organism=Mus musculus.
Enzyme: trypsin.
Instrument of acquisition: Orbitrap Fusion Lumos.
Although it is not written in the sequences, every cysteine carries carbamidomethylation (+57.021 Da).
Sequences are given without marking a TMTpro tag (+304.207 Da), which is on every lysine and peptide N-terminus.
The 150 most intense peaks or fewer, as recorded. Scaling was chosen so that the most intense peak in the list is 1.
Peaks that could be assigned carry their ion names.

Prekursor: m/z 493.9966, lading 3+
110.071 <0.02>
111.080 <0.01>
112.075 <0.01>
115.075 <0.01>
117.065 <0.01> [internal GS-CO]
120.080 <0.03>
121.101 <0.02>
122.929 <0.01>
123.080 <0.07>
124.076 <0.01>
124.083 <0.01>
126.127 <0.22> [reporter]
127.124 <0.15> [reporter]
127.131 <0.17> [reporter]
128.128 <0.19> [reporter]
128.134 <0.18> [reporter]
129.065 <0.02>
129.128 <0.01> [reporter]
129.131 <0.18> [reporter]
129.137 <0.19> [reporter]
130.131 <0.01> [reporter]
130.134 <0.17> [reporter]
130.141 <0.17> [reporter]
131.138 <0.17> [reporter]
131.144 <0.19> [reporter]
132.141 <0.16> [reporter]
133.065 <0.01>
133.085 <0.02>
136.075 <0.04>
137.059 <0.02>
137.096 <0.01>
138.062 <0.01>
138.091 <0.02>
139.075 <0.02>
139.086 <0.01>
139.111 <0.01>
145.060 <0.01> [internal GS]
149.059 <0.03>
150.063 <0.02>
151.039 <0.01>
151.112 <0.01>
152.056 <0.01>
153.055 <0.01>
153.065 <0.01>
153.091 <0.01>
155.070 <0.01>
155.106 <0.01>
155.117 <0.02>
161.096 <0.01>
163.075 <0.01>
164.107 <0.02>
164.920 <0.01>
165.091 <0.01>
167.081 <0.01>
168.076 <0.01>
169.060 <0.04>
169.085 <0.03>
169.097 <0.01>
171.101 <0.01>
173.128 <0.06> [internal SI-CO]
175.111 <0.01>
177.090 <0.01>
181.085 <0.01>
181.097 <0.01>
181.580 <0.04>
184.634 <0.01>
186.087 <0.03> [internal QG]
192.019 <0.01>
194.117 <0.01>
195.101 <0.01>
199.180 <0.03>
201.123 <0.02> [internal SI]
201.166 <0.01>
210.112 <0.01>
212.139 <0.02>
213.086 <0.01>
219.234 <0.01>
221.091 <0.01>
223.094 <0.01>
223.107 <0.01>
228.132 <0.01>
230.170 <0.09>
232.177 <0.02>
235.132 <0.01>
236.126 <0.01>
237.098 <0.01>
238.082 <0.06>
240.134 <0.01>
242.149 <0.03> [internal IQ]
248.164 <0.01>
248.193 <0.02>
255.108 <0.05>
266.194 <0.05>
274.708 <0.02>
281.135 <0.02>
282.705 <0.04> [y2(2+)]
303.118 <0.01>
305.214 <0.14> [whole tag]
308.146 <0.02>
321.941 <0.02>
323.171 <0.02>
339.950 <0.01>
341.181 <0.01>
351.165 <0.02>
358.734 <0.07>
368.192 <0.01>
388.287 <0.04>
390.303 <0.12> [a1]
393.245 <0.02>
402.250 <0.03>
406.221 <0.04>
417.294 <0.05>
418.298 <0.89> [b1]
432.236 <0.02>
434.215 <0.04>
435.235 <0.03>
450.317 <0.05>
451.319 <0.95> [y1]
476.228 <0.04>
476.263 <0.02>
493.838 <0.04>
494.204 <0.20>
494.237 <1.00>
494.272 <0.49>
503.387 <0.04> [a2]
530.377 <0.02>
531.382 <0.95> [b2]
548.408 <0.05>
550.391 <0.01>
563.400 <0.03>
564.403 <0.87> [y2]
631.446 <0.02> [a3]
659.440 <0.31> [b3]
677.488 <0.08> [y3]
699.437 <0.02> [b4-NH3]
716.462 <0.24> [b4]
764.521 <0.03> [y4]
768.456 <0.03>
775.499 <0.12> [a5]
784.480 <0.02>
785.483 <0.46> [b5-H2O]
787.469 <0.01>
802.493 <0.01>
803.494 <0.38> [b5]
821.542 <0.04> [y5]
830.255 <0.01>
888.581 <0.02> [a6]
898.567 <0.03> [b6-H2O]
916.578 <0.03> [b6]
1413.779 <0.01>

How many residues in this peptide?
8 residues in total.

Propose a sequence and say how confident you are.
LIQGSILK
Reliability: 0.99

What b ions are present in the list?
b1, b2, b3, b4, b5 and b6.